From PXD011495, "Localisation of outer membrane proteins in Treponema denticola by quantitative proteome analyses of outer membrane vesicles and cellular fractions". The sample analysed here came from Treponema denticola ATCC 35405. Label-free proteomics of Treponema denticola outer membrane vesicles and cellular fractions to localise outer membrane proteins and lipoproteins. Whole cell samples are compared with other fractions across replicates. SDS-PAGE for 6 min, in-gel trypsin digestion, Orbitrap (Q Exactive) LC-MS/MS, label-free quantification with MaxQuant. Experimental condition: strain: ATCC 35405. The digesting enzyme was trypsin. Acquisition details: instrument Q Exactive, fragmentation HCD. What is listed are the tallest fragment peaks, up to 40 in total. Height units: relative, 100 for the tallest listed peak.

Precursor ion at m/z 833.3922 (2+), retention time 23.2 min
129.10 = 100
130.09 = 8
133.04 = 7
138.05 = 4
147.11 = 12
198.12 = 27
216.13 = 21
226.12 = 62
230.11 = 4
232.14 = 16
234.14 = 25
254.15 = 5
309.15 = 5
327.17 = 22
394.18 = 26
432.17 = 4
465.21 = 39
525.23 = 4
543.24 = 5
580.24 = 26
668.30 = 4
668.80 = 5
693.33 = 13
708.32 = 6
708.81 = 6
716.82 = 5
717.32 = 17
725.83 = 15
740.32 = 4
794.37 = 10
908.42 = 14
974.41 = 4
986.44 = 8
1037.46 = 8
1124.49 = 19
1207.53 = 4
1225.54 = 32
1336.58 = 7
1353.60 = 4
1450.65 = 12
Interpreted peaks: 129.10 y1-H2O | 130.09 y1-NH3 | 133.04 imm(C(cam)) | 147.11 y1 | 198.12 b2-H2O | 216.13 b2 | 226.12 internal PQ | 230.11 internal QT | 234.14 y2 | 309.15 internal PQT-H2O | 327.17 internal PQT | 394.18 y3 | 432.17 internal TSEN | 465.21 y4 | 543.24 internal PQTSE | 580.24 y5 | 668.30 y12-H2O++ | 668.80 y12-H2O++ isotope | 693.33 y6 | 708.32 b13-NH3++ | 716.82 b13++ | 725.83 y13++ | 794.37 y7 | 908.42 y8 | 1037.46 y9 | 1124.49 y10 | 1207.53 y11-H2O | 1225.54 y11 | 1336.58 y12-NH3 | 1353.60 y12 | 1450.65 y13
Suggested sequence: SKPQTSENTLDAC[Carbamidomethyl]SK [confident, 99%]
Modified residues: carbamidomethylation on C13
Calculated mass: 1664.7676 Da
Precursor error: +1.4 ppm
Intensity explained: 89%
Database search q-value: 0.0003
Protein's organism: Treponema denticola
Observed mass: 1664.770 Da